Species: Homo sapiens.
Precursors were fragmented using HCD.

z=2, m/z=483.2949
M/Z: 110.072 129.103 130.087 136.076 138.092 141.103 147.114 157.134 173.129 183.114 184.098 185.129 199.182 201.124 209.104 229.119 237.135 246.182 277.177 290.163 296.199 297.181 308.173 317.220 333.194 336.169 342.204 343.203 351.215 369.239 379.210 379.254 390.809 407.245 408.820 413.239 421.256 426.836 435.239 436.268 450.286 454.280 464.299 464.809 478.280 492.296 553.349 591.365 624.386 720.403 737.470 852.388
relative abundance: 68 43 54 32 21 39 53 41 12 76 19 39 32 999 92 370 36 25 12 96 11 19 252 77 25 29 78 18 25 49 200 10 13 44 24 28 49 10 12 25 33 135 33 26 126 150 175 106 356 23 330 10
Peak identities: 201.124 is a2, 229.119 is b2, 624.386 is y6, 737.470 is y7, 308.173 is int. AVH, 379.210 is int. AVHA, 553.349 is y5, 454.280 is y4, 209.104 is int. HA, 342.204 is b3, 317.220 is y3, 110.072 is Imm-H, 130.087 is y1-NH3, 147.114 is y1, 369.239 is y7 2+, 421.256 is int. LAVH, 407.245 is int. VHAV, 129.103 is y1-H2O, 157.134 is int. LA-CO, 185.129 is int. LA, 237.135 is int. VH, 413.239 is b4, 436.268 is y4-H2O, 246.182 is y2, 720.403 is b7, 277.177 is y5 2+
Potential peptides:
1. DLLAVHAVK - 99%
Modified residues: none | Elemental formula: C44H76N12O12 | Mass error: +4.8 ppm | Intensity explained: 78% | Bonds covered: 7 of 8 | Organism: Homo sapiens | Order not shown by the fragments: D1-L2